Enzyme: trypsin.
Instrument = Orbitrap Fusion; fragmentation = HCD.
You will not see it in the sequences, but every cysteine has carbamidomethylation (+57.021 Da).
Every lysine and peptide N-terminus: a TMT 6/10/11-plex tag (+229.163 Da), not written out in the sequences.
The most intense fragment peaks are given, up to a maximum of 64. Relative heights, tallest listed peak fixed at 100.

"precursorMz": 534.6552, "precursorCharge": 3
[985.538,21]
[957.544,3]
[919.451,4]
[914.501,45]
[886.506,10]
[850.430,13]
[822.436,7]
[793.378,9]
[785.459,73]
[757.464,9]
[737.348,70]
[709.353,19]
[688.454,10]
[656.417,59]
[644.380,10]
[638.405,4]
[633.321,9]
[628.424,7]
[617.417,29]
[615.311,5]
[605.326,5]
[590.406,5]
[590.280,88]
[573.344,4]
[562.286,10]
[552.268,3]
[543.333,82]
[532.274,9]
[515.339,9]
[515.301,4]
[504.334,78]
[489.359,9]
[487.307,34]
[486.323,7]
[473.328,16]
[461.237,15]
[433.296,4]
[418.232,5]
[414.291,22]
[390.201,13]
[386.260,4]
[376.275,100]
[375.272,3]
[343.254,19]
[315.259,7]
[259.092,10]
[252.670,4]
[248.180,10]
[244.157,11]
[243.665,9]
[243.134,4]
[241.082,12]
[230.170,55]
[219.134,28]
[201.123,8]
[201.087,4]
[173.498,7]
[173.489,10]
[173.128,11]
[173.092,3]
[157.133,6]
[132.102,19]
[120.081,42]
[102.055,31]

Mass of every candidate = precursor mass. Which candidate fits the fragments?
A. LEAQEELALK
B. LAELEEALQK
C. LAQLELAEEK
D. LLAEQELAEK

B = LAELEEALQK. Ion types: b and y; matched: 4 for A, 12 for B, 3 for C and 3 for D.

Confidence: 0.99
Fragment annotation: immonium E (102.055), int. AE-28 (173.092), int. AE (201.087), intact tag (230.170), int. EE-18 (241.082), int. EL (243.134), y2-17^2 (244.157), y2^2 (252.670), int. EE (259.092), a1 (315.259), b1 (343.254), y1 (376.275), b2 (414.291), y2-18 (486.323), y2-17 (487.307), y2 (504.334), a3 (515.339), b3 (543.333), y3 (617.417), a4 (628.424), b4-18 (638.405), b4 (656.417), y4 (688.454), a5 (757.464), b5 (785.459), a6 (886.506), b6 (914.501), a7 (957.544), b7 (985.538)